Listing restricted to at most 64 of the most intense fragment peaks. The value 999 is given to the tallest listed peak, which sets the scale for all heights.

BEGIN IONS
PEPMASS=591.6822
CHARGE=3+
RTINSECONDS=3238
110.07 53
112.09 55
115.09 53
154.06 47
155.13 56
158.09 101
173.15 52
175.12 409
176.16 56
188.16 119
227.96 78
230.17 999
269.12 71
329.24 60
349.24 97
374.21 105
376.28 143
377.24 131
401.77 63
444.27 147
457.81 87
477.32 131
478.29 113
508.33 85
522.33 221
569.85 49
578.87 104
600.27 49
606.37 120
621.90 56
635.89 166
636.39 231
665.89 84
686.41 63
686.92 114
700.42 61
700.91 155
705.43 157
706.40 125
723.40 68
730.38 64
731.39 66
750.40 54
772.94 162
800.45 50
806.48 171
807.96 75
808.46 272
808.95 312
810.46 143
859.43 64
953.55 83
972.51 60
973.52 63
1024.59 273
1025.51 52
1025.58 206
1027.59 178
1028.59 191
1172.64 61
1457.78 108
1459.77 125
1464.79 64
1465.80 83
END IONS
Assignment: (tmt)-VDK(tmt)LELNEAQR, 0.99
Precursor mass error: +2.8 ppm
Cleavages seen: 9 of 10
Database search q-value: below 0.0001
Residues whose order the peaks leave open: A9-Q10
Peaks accounted for: immonium R-NH3 112.09, y1-NH3 158.09, y1 175.12, whole tag 230.17, b1 329.24, y3 374.21, b2 444.27, b4²⁺ 457.81, b5²⁺ 522.33, b6²⁺ 578.87, y5-NH3 600.27, b7²⁺ 635.89, b7²⁺ 13C 636.39, b8²⁺ 700.42, y6 730.38, y7 859.43, y8 972.51, y8 13C 973.52

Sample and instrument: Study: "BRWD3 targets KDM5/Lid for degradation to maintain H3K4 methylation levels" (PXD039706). The sample under study is from Drosophila melanogaster. Sample conditions: material: embryos; time: 18-24 h after egg laying; extract: anti-HA immunoprecipitation; mixed conditions: BRWD3-HA IP and Oregon-R control IP, 3 replicates each. enzyme=trypsin. Instrument and fragmentation method: Orbitrap Fusion, HCD.